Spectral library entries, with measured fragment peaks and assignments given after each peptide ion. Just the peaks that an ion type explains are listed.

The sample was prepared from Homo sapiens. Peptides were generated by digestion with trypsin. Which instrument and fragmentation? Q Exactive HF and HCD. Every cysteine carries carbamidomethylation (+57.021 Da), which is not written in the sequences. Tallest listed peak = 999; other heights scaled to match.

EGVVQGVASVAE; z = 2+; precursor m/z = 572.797
101.071 942 immonium Q
102.055 186 a1
130.050 209 y1-H2O
148.060 999 y1
187.071 160 b2
201.087 141 y2-H2O
219.097 944 y2
258.145 123 a3
286.140 176 b3
367.197 94 b4-H2O
495.259 86 b5-H2O
570.292 91 b6
669.354 119 b7
809.417 209 b9-H2O
Confidence: confident

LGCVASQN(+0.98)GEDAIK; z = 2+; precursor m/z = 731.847
102.055 91 immonium E
129.102 331 y1-H2O
130.086 111 y1-NH3
133.043 461 immonium C(cam)
143.117 50 a2
147.113 232 y1
171.112 92 b2
260.195 68 y2
303.146 145 a3
317.128 161 internal GCV
331.143 878 b3
331.233 93 y3
388.163 138 internal GCVA
402.214 93 a4
430.217 105 b4
446.257 70 y4
501.246 69 b5
558.278 82 y5-NH3
632.328 244 y6
698.325 54 b7-H2O
747.351 438 y7
857.384 60 y8-H2O
858.383 160 y8-NH3
875.402 102 y8
962.441 715 y9
1015.452 91 y10-H2O
1033.480 999 y10
1132.546 265 y11
1349.584 49 y13
Confidence: confident

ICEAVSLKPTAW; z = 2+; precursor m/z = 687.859
102.055 423 immonium E
133.043 286 immonium C(cam)
159.092 303 immonium W
205.097 387 y1
246.127 309 a2
252.134 165 internal PTA-H2O
270.145 238 internal PTA
274.122 999 b2
276.133 256 y2
300.157 112 internal EAV
329.220 108 internal SLK
361.116 684 internal CEA
398.240 203 internal KPTA
403.163 421 b3
460.186 248 internal CEAV
474.241 631 y4
602.329 371 y5
715.412 206 y6
802.446 618 y7
901.507 265 y8
972.560 324 y9
1101.589 391 y10
Confidence: confident